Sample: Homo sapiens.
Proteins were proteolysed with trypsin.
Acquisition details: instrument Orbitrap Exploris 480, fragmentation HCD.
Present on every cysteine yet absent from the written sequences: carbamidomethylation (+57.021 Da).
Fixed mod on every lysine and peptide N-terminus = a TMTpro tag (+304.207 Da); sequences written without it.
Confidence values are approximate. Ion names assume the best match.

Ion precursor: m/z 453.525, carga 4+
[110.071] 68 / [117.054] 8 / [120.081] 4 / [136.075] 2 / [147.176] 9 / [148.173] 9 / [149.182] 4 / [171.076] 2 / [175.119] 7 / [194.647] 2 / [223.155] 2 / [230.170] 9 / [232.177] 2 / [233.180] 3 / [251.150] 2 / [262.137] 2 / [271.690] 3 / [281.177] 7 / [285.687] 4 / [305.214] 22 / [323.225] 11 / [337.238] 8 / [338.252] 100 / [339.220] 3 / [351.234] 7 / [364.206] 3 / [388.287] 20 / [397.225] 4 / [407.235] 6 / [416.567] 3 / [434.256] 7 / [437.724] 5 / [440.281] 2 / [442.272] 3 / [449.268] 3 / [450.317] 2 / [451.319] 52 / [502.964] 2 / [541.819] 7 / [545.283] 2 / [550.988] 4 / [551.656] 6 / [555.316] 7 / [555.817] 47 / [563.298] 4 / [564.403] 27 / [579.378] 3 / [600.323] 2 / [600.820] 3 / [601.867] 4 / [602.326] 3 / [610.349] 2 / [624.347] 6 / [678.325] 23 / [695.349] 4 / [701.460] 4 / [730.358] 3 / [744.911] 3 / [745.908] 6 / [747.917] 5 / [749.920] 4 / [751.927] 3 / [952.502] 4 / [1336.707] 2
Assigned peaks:
m/z 451.319: y(1)
m/z 564.403: y(2)
m/z 701.460: y(3)
m/z 351.234: y(3)(2+)
m/z 434.256: b(1)
m/z 563.298: b(2)
m/z 678.325: b(3)
m/z 555.817: b(4)(2+)
m/z 624.347: b(5)(2+)
m/z 416.567: b(5)(3+)
m/z 545.283: b(2)-H2O
m/z 449.268: p-NH3(4+)
m/z 223.155: HL-CO internal
m/z 251.150: HL internal
m/z 110.071: Imm-H
m/z 305.214: cleaved tag
Potential peptides:
#1 EEDKHLK [high]
Bond coverage: 6 of 6
From protein: Osteopontin (SPP1, P10451)
Location: 293-299
Protein's organism: Homo sapiens
Observed mass: 1810.071 Da
Residues whose order the peaks leave open: none